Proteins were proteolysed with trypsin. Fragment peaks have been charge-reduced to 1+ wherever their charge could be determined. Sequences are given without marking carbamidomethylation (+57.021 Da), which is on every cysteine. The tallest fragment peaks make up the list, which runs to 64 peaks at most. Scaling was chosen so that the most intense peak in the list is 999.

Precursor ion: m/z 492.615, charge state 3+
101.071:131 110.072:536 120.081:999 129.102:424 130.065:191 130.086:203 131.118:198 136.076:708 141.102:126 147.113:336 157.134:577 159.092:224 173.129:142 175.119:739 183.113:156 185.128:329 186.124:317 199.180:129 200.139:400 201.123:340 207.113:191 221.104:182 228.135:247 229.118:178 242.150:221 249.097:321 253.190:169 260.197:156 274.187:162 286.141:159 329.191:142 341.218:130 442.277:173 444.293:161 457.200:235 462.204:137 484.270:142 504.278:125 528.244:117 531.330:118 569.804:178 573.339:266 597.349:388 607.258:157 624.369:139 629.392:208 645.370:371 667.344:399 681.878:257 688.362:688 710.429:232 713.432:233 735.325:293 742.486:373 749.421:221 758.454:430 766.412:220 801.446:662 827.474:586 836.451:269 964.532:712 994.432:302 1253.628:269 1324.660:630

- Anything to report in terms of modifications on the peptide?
  No, there is none to report.

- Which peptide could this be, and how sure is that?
  IDGLLHNASILGPR (almost certain)

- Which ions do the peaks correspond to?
  y1+ 175.119, y9+ 964.532, y8+ 827.474, immonium H 110.072, a2+ 201.123, y13++ 681.878, y7+ 713.432, b2+ 229.118, y4+ 442.277, b3+ 286.141, y3+ 329.191, y12++ 624.369